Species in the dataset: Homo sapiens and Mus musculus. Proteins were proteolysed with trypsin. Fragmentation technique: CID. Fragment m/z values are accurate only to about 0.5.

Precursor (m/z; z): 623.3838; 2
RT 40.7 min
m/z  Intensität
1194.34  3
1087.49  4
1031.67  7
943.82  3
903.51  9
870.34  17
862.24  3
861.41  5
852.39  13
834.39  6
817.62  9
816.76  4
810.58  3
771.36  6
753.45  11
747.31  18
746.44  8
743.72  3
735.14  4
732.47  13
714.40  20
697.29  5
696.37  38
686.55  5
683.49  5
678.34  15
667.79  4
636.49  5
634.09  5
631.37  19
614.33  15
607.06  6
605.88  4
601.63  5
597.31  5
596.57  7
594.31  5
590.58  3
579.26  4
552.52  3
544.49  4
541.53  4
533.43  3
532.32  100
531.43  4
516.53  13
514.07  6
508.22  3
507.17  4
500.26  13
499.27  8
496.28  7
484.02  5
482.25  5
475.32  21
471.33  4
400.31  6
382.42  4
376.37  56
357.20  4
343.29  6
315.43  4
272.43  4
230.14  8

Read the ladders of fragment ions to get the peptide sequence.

Neutral mass 1244.753 Da (precursor m/z 623.3838, 2+).

Stepping through the y ions from the C-terminus, beginning from water plus a proton (19.018):
y1 376.37: +357.35 = K(+229.16)
y2 475.32: +98.95 = V
y3 532.32: +57.00 = G
y4 631.37: +99.05 = V
y5 732.47: +101.10 = T
y6 861.41: +128.94 = E
y8 1031.67: +170.26 = a mass that would fit A + V, or G + L/I
Whole peptide (MH+) minus the last y ion: 214.09 = a mass that would fit D + V, or L/I + T

Reading from the N-terminal end, the b series starts at a proton (1.007):
b ion 714.40: +713.39 = a gap, left open
b ion 771.36: +56.96 = G
b ion 870.34: +98.98 = V
Delta mass, final b ion to full peptide (MH+ minus water): 357.41 = K(+229.16)

Together the steps give {214.09}{170.26}ETVGVK[TMT6plex], with each open stretch written as its mass.

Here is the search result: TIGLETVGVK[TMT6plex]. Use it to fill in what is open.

- TI: calculated 214.132, observed 214.09
- GL: calculated 170.106, observed 170.26
Total: 1244.754 Da calculated, 1244.753 Da from the precursor.

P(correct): 0.99
Peak labels: a(4) (357.20) | y(1) (376.37) | y(2) (475.32) | b(5)-H2O (496.28) | y(8)(2+) (516.53) | y(3) (532.32) | y(3) isotope (533.43) | b(6)-H2O (597.31) | y(4) (631.37) | b(7)-H2O (696.37) | b(7)-H2O isotope (697.29) | b(7) (714.40) | y(5) (732.47) | b(8)-H2O (753.45) | b(8) (771.36) | b(9)-H2O (852.39) | y(6) (861.41) | y(6) isotope (862.24) | b(9) (870.34) | y(8) (1031.67)